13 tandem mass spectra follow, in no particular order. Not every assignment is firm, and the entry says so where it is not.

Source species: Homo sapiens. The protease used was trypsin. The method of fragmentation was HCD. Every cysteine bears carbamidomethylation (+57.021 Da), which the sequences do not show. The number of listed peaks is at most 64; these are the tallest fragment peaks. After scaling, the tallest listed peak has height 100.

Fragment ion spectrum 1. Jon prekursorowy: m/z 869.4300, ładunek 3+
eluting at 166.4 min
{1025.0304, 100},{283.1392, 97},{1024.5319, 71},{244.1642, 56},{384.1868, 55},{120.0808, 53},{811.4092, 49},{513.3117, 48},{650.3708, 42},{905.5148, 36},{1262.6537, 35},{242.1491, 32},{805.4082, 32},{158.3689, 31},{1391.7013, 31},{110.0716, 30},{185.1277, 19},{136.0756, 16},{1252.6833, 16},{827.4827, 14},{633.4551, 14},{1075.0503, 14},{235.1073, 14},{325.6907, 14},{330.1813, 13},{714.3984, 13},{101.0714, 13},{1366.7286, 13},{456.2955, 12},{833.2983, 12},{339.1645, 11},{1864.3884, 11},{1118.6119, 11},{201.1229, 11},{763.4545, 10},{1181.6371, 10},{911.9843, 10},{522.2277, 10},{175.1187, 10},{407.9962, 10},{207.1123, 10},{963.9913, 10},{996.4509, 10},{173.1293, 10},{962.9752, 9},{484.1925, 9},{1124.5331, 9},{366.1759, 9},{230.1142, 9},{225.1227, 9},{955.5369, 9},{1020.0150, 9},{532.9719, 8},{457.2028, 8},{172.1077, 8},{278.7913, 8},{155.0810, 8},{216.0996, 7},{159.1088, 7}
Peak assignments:
ion	m/z
imm(Q)	101.0714
imm(H)	110.0716
imm(F)	120.0808
y1	175.1187
internal PGQ	283.1392
y6²⁺	325.6907
internal PGQT	384.1868
y4	456.2955
b5	457.2028
y5	513.3117
y6	650.3708
y7	763.4545
y20²⁺	1024.5319
y20²⁺ isotope	1025.0304
y21²⁺	1075.0503
y11	1181.6371
y12	1252.6833
Proposed sequence: SSPGQTPEEGAQALAEFAALHGPALR at M+1
Estimated probability: 0.70
Other possibilities: SSPGQ(+0.98)TPEEGAQALAEFAALHGPALR (confidence 0.15); SSPGQTPEEGAQ(+0.98)ALAEFAALHGPALR (confidence 0.05)
Taxon: Homo sapiens; Neutral mass: 2605.268 Da (M+1 peak)

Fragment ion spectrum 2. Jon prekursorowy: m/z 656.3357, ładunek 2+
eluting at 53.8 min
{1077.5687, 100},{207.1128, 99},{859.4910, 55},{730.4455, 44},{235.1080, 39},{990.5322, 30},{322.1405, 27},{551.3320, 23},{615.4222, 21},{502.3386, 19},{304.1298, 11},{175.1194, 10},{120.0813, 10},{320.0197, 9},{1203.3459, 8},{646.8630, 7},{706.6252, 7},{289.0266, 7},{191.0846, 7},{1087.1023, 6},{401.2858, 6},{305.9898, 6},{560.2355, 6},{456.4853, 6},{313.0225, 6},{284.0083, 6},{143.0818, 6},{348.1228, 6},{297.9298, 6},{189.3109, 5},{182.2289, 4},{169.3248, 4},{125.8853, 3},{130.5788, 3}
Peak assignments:
ion	m/z
imm(F)	120.0813
y1	175.1194
a2	207.1128
b2	235.1080
b3-H2O	304.1298
b3	322.1405
internal SMQ(+0.98)	348.1228
y3	401.2858
y4	502.3386
y5	615.4222
y6	730.4455
y7	859.4910
y8	990.5322
y9	1077.5687
Proposed sequence: SFSMQ(+0.98)DLTLIR
Estimated probability: 0.99
Chemical formula: C57H94N14O19S; Taxon: Homo sapiens; Neutral mass: 1310.657 Da

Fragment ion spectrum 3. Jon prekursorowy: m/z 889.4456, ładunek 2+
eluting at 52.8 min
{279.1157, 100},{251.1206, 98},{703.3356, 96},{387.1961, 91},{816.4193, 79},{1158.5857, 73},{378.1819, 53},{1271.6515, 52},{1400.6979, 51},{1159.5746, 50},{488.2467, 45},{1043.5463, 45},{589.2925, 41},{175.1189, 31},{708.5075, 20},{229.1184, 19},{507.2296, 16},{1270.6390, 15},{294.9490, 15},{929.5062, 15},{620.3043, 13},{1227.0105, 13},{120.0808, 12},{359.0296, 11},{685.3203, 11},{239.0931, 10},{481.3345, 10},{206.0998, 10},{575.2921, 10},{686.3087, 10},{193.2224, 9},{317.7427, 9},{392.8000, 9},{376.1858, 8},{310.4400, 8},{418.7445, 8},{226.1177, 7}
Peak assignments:
ion	m/z
imm(F)	120.0808
y1	175.1189
internal VE	229.1184
a2	251.1206
b2	279.1157
internal FVE	376.1858
b3	378.1819
y3	387.1961
y4	488.2467
b4	507.2296
y5	589.2925
b5	620.3043
y6-H2O	685.3203
y6-NH3	686.3087
y6	703.3356
y7	816.4193
y8	929.5062
y9	1043.5463
y10	1158.5857
y11	1271.6515
y12	1400.6979
Proposed sequence: MFVELN(+0.98)NLLNTTPDR
Estimated probability: 0.98
Chemical formula: C77H124N20O26S; Taxon: Homo sapiens; Neutral mass: 1776.877 Da

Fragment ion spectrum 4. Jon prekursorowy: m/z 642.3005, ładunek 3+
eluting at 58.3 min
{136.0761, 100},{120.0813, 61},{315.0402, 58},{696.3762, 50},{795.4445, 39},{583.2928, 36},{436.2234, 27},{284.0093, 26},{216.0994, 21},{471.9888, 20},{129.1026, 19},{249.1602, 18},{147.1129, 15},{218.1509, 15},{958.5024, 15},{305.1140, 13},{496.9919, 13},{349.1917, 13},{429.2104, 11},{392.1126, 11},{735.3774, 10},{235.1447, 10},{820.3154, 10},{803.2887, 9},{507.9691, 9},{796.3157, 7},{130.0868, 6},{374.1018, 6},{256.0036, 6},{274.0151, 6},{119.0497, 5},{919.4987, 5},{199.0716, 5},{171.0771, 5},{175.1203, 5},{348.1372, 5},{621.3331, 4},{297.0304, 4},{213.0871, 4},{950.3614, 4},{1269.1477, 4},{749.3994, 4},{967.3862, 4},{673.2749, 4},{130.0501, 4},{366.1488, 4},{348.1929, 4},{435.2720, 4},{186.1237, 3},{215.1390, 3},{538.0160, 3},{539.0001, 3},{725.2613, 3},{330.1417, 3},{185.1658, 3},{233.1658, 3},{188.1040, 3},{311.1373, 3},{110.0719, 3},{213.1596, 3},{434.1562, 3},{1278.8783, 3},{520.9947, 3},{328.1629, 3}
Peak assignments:
ion	m/z
imm(F)	120.0813
y1-H2O	129.1026
y1-NH3	130.0868
imm(Y)	136.0761
y1	147.1129
internal VL-CO	185.1658
a2	188.1040
b2-NH3	199.0716
internal VL	213.1596
b2	216.0994
y2	218.1509
internal FY	311.1373
b3	330.1417
internal FSM-H2O	348.1372
internal LFS	348.1929
y3	349.1917
internal FSM	366.1488
internal DEM(+15.99)-H2O	374.1018
internal DEM(+15.99)	392.1126
b4	429.2104
y4	436.2234
y5	583.2928
b6	673.2749
y6	696.3762
y7	795.4445
b7-NH3	803.2887
b7	820.3154
b8-NH3	950.3614
y8	958.5024
b8	967.3862
Proposed sequence: NTNVDEM(+15.99)FYVLFSMAK
Estimated probability: 0.99
Chemical formula: C86H129N19O27S2; Taxon: Homo sapiens; Neutral mass: 1923.880 Da

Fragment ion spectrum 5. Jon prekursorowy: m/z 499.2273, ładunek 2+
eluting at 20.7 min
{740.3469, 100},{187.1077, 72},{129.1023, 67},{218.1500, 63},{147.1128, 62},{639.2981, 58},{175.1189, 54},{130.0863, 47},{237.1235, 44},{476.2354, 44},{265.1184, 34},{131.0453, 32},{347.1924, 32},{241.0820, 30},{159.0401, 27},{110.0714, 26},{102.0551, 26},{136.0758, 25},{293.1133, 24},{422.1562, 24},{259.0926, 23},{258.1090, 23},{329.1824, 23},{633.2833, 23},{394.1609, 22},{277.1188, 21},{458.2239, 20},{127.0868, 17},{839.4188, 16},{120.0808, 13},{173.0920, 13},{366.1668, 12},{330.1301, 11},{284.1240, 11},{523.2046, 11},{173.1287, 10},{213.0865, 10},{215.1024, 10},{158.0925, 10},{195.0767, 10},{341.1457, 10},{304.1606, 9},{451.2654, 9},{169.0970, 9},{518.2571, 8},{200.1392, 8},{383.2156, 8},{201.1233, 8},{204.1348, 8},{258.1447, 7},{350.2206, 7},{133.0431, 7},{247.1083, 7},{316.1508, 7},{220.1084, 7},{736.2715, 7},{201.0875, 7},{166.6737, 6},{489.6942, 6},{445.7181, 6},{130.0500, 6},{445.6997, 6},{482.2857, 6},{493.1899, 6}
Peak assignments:
ion	m/z
imm(E)	102.0551
y1-H2O	129.1023
y1-NH3	130.0863
a1	131.0453
imm(Y)	136.0758
y1	147.1128
b1	159.0401
internal EA-CO	173.0920
y2-H2O	200.1392
internal EA	201.0875
y2-NH3	201.1233
y2	218.1500
internal TY-CO	237.1235
internal EE-H2O	241.0820
internal TY-H2O	247.1083
b2	258.1090
internal EE	259.0926
internal TY	265.1184
internal YE	293.1133
y3-H2O	329.1824
internal EEA	330.1301
b3-H2O	341.1457
y3	347.1924
internal TYE	394.1609
internal YEE	422.1562
y4-H2O	458.2239
y4	476.2354
internal YEEA	493.1899
internal TYEE	523.2046
y5	639.2981
y6	740.3469
y7	839.4188
Proposed sequence: (+43.01)-DVTYEEAK
Estimated probability: 0.99
Chemical formula: C42H64N10O18; Taxon: Homo sapiens; Neutral mass: 996.440 Da

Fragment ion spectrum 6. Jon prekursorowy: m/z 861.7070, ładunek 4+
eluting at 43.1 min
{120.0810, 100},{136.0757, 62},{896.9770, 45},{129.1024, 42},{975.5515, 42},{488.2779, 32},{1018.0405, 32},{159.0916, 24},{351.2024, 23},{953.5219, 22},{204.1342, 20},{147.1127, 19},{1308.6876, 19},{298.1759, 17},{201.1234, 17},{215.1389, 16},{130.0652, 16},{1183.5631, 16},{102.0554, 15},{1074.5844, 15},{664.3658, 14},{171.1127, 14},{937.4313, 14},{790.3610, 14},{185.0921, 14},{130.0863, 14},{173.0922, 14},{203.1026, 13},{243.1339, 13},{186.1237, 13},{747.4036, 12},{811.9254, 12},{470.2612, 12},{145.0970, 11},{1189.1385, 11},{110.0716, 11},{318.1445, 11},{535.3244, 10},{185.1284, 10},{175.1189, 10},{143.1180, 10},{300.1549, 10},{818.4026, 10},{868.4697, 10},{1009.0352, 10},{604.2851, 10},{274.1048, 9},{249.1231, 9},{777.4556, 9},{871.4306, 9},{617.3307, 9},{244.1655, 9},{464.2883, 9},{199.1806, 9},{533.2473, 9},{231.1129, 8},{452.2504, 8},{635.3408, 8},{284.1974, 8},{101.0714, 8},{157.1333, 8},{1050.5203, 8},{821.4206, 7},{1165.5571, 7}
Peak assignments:
ion	m/z
imm(E)	102.0554
imm(F)	120.0810
y1-H2O	129.1024
y1-NH3	130.0863
internal IG-CO	143.1180
internal TA-CO	145.0970
y1	147.1127
internal AL-CO	157.1333
internal IG	171.1127
internal TA	173.0922
b2-H2O	185.0921
internal AL	185.1284
y2-H2O	186.1237
b2	203.1026
y2	204.1342
internal TL	215.1389
internal IE	243.1339
internal SAD	274.1048
internal IGL	284.1974
b3-H2O	298.1759
internal ADL	300.1549
y3	351.2024
y4	464.2883
b5-H2O	470.2612
y5	535.3244
b6-H2O	617.3307
b6	635.3408
y6	664.3658
y14²⁺	747.4036
y7	777.4556
y15²⁺	811.9254
b8-H2O	821.4206
y16²⁺	868.4697
y17²⁺	896.9770
y18²⁺	953.5219
y9	975.5515
y19-H2O²⁺	1009.0352
y19²⁺	1018.0405
b11-H2O	1050.5203
y20²⁺	1074.5844
b12-H2O	1165.5571
b12	1183.5631
y12	1308.6876
Proposed sequence: TTLTAFGFASADLIEIGLEGKGFEPTLEALFGK
Estimated probability: 0.99
Chemical formula: C160H247N35O49; Taxon: Homo sapiens; Neutral mass: 3442.799 Da

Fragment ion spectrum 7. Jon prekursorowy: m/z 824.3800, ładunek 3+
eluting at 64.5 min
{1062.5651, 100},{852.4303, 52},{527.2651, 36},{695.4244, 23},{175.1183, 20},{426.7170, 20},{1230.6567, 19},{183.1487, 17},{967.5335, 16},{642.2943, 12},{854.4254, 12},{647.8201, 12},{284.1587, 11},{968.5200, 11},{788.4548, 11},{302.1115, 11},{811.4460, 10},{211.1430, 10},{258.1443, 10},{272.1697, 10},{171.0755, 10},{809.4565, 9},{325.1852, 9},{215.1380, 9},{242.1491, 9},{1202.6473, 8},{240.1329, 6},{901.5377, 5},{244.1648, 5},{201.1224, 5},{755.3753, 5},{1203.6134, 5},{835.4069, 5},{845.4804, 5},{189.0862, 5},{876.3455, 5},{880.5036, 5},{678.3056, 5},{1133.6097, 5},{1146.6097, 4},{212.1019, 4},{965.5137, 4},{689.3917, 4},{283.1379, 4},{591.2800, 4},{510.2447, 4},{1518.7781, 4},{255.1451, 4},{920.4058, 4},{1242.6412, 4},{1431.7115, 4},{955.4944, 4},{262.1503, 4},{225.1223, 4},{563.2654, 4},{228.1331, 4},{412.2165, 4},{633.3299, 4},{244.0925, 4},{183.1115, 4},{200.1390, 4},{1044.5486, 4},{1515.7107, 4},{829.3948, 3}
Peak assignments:
ion	m/z
b2-H2O	171.0755
y1	175.1183
internal PL-CO	183.1487
b2	189.0862
internal PL	211.1430
internal NP	212.1019
internal TL	215.1380
internal LQ	242.1491
internal QD	244.0925
y2	262.1503
internal NPA	283.1379
b3-H2O	284.1587
b4-H2O	412.2165
y7²⁺	426.7170
y4-NH3	510.2447
y4	527.2651
y5	642.2943
y6	755.3753
y7-NH3	835.4069
y7	852.4303
b8	876.3455
y8	965.5137
y9-H2O	1044.5486
y9	1062.5651
y10	1133.6097
y11	1230.6567
y13	1431.7115
Proposed sequence: STLQDSDEYSNPAPLPLDQHSR at M+1
Estimated probability: 0.50
Other possibilities: STLQDSDEYSN(+0.98)PAPLPLDQHSR (confidence 0.35); STLQ(+0.98)DSDEYSNPAPLPLDQHSR (confidence 0.05)
Taxon: Homo sapiens; Neutral mass: 2470.118 Da (M+1 peak)

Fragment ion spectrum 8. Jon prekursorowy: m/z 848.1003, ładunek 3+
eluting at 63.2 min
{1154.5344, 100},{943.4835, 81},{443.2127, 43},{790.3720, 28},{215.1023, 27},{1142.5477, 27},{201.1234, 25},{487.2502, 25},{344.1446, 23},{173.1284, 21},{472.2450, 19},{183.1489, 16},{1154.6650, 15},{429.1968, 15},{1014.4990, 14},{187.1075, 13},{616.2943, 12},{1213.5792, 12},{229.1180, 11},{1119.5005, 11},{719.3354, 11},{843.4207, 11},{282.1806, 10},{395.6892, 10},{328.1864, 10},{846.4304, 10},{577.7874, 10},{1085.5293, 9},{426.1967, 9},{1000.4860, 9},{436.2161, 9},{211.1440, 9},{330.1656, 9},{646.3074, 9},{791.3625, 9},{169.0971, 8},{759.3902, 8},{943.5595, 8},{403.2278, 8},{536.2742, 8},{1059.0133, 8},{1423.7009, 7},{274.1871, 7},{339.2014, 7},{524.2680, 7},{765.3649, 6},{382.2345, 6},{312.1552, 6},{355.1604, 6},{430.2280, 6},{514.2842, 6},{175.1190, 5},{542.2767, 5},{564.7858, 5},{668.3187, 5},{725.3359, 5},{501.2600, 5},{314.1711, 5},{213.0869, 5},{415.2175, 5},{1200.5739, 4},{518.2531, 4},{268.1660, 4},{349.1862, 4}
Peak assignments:
ion	m/z
a2	173.1284
y1	175.1190
b2	201.1234
y2	274.1871
internal APL	282.1806
b3-H2O	312.1552
b3	330.1656
internal PLAG	339.2014
internal DEV	344.1446
internal PPPG	349.1862
internal PGEA	355.1604
y3	403.2278
internal PPPGS	436.2161
y8²⁺	472.2450
y4	518.2531
b5	524.2680
y5	646.3074
y6	759.3902
y7	846.4304
y8	943.4835
Proposed sequence: SLEPPPGSPGEAPLAGAAPSLQDEVR
Estimated probability: 0.90
Chemical formula: C110H176N30O39; Taxon: Homo sapiens; Neutral mass: 2541.279 Da

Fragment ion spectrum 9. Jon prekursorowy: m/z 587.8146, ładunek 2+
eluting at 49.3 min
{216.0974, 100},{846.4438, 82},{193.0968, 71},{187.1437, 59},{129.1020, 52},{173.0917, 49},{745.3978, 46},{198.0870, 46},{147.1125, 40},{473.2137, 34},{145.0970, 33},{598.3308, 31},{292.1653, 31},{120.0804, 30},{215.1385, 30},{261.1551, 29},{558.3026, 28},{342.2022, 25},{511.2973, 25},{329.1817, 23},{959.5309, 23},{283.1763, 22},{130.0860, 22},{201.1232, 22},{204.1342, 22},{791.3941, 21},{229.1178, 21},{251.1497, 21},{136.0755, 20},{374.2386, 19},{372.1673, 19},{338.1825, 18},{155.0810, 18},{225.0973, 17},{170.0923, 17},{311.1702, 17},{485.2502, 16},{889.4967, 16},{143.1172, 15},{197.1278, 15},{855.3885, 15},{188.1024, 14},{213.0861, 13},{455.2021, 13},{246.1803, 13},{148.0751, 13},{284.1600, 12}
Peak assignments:
ion	m/z
imm(F)	120.0804
y1-H2O	129.1020
y1-NH3	130.0860
y1	147.1125
internal TL-CO	187.1437
a2	188.1024
internal TL-H2O	197.1278
b2-H2O	198.0870
internal TL	215.1385
b2	216.0974
internal SH	225.0973
internal HL	251.1497
y2	261.1551
b3-H2O	311.1702
b3	329.1817
internal SHL	338.1825
internal FSH	372.1673
y3	374.2386
internal TFSH	473.2137
internal FSHL	485.2502
y4	511.2973
y5	598.3308
y6	745.3978
y7	846.4438
y8	959.5309
Proposed sequence: (+43.01)-ATLTFSHLNK
Estimated probability: 0.99
Chemical formula: C52H83N15O16; Taxon: Homo sapiens; Neutral mass: 1173.615 Da

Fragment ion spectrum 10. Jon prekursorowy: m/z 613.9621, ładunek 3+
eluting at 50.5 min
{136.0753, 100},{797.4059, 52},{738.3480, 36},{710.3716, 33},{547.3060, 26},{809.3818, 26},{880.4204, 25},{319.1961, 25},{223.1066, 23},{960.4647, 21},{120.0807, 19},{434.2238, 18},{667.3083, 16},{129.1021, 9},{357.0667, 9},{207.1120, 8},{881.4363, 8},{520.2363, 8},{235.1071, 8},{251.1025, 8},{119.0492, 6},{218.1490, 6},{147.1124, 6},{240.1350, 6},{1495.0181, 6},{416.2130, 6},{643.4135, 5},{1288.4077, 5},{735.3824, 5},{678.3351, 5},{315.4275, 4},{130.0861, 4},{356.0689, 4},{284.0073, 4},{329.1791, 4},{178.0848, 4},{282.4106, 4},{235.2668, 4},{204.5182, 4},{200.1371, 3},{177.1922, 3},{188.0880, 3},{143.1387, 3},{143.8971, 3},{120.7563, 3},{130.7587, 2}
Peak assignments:
ion	m/z
imm(F)	120.0807
y1-H2O	129.1021
y1-NH3	130.0861
imm(Y)	136.0753
y1	147.1124
y2-H2O	200.1371
internal AY-CO	207.1120
y2	218.1490
internal YS-CO	223.1066
internal AY	235.1071
b2-H2O	240.1350
internal YS	251.1025
y3	319.1961
y4-H2O	416.2130
y4	434.2238
b4	520.2363
y5	547.3060
b5	667.3083
y6	710.3716
b6	738.3480
y7	797.4059
b7	809.3818
b8	880.4204
y8	960.4647
Proposed sequence: KEFDFAAAYSYLDTAK
Estimated probability: 0.99
Chemical formula: C86H122N18O27; Taxon: Homo sapiens; Neutral mass: 1838.864 Da

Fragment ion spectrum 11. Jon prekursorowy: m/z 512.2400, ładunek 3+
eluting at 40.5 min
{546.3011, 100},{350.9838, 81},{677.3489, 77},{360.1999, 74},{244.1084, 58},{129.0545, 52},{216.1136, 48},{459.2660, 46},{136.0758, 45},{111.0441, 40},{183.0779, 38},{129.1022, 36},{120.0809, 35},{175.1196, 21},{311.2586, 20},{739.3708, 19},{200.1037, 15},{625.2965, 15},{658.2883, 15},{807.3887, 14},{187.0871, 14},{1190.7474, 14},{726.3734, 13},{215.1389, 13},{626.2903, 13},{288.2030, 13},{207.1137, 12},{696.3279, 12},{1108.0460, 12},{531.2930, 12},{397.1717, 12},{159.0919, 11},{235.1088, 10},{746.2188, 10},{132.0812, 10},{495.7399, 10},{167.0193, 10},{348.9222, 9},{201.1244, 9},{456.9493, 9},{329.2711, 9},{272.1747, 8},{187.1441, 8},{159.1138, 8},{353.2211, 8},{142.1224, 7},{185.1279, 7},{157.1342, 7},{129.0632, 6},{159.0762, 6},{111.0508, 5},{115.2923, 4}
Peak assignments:
ion	m/z
imm(W)	159.0919
y1	175.1196
a2	216.1136
b2	244.1084
y3	360.1999
y4	459.2660
y5	546.3011
b6	658.2883
y6	677.3489
Proposed sequence: GWEEGVAQMSVGQR at M+1
Estimated probability: 0.65
Other possibilities: GWEEGVAQ(+0.98)MSVGQR (confidence 0.20)
Either deamidation, or the instrument picked a heavier isotope.
Taxon: Homo sapiens; Neutral mass: 1533.698 Da (M+1 peak)

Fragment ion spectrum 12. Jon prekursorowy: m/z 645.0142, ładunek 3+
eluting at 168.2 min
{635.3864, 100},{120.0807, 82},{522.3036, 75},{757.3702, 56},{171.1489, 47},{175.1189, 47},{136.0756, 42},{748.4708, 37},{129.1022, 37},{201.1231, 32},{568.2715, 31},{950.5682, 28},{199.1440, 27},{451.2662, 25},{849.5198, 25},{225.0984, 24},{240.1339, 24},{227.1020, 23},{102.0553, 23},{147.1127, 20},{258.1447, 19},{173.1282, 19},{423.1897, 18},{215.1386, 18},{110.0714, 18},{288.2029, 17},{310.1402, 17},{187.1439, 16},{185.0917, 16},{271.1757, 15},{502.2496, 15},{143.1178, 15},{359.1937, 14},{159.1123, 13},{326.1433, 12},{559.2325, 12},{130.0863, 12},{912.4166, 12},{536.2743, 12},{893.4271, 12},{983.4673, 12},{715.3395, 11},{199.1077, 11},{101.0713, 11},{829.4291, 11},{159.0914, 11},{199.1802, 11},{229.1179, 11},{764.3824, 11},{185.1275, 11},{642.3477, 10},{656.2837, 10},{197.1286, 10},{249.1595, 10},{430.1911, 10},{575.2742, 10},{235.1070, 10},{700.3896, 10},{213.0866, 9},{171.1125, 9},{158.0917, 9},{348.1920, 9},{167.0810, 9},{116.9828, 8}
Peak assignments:
ion	m/z
imm(E)	102.0553
imm(Y)	136.0756
y1-NH3	158.0917
a2	171.1489
y1	175.1189
internal DP-CO	185.0917
internal LA	185.1275
internal TL-CO	187.1439
internal TL-H2O	197.1286
internal PE-CO	199.1077
b2	199.1440
internal VE-CO	201.1231
internal DP	213.0866
internal TL	215.1386
internal PE	227.1020
internal VE	229.1179
internal AY	235.1070
internal EK-H2O	240.1339
internal EK	258.1447
y2-NH3	271.1757
y2	288.2029
internal LAY	348.1920
internal KN(+0.98)AD	430.1911
y3	451.2662
y4	522.3036
y5	635.3864
b6	642.3477
y6	748.4708
b7	757.3702
y7	849.5198
y8	950.5682
b9	983.4673
Proposed sequence: VVEKN(+0.98)ADPETTLLAYLR
Estimated probability: 0.99
Chemical formula: C86H141N21O29; Taxon: Homo sapiens; Neutral mass: 1932.021 Da
Probable second peptide in the scan: SHTLEFQSLEDLIM(+15.99)EK (3+, m/z 645.98): y1 147.1127, b2 225.0984, b3 326.1433, y3 423.1897, y4 536.2743, b5 568.2715, b6 715.3395, y6 764.3824, y7 893.4271

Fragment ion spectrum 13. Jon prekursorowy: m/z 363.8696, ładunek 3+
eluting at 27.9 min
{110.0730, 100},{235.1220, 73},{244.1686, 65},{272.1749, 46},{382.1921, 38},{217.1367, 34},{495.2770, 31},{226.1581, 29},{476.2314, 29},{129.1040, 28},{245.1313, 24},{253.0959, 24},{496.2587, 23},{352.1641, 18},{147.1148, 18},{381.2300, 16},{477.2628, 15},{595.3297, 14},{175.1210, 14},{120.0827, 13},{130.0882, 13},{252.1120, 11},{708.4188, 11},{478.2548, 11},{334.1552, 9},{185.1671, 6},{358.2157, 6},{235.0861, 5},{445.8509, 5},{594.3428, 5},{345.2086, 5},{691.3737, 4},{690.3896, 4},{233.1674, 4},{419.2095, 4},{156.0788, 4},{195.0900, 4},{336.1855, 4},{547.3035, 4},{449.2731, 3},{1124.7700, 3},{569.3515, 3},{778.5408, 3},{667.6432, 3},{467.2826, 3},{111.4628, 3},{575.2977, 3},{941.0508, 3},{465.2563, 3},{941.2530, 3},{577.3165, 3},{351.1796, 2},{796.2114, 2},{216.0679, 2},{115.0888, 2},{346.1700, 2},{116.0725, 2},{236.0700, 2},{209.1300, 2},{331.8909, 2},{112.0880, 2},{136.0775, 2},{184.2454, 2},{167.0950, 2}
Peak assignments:
ion	m/z
imm(H)	110.0730
imm(F)	120.0827
y1-H2O	129.1040
y1-NH3	130.0882
y1	147.1148
internal PF-CO	217.1367
y2-H2O	226.1581
b2	235.1220
y2	244.1686
internal PF	245.1313
internal N(+0.98)H	253.0959
internal VN(+0.98)H	352.1641
internal PFI	358.2157
y3	381.2300
b3	382.1921
a4	467.2826
b4-H2O	477.2628
b4	495.2770
y4	496.2587
b5	594.3428
y5	595.3297
y6	708.4188
Proposed sequence: HPFIVN(+0.98)HPK
Estimated probability: 0.99
Chemical formula: C52H76N14O12; Taxon: Homo sapiens; Neutral mass: 1088.587 Da